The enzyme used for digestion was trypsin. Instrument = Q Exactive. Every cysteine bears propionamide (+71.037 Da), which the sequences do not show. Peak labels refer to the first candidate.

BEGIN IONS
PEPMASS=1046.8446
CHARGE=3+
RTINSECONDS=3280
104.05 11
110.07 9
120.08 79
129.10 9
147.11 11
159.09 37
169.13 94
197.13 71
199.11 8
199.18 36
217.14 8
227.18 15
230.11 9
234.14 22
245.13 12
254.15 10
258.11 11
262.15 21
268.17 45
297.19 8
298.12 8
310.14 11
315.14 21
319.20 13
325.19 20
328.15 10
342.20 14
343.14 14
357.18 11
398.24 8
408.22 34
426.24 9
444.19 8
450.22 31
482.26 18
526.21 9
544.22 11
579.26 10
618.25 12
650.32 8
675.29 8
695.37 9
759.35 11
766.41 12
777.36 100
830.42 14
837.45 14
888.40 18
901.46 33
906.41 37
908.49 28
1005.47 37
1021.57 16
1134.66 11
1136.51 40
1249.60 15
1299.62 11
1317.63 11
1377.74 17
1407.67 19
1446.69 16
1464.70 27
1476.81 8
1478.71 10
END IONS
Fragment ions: 147.11 -> y1 +K; 234.14 -> y2 +S; 450.22 -> y4 +SE; 579.26 -> y5 +E; 777.36 -> y7 +PT; 906.41 -> y8 +E; 1005.47 -> y9 +V; 1136.51 -> y10 +M; 1249.60 -> y11 +L; 1407.67 -> y13 +GT; 1478.71 -> y14 +A; 227.18 -> b2 +LI; 342.20 -> b3 +D; 830.42 -> b7; 901.46 -> b8 +A; 1317.63 -> b12; 1464.70 -> b13 +F; 129.10 -> y1-H2O; 759.35 -> y7-H2O; 888.40 -> y8-H2O; 1299.62 -> b12-H2O; 650.32 -> b12-H2O^2; 1446.69 -> b13-H2O; 199.18 -> a2; 169.13 -> int(PV-CO); 197.13 -> int(PV); 199.11 -> int(PT); 230.11 -> int(AGT); 245.13 -> int(FP); 268.17 -> int(PVA); 310.14 -> int(EPT-H2O); 325.19 -> int(PVAG); 328.15 -> int(EPT); 426.24 -> int(PVAGT); 544.22 -> int(PTESE); 104.05 -> Imm-M; 110.07 -> Imm-H; 120.08 -> Imm-F
Proposed peptide: LIDFGFHAPTMSFPVAGTLMVEPTESESK, probability 0.99
Mods: none; Explained intensity: 72%; Cleavages seen: 17 of 28; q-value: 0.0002; Neutral mass: 3137.512 Da
Apparently also in the isolation window: SSWQEVNELIAAANVYTAK [z=2] - 319.20 -> y3; 482.26 -> y4; 618.25 -> b5; 695.37 -> y6; 766.41 -> y7; 837.45 -> y8; 908.49 -> y9; 1021.57 -> y10; 1134.66 -> y11; 1377.74 -> y13; 1476.81 -> y14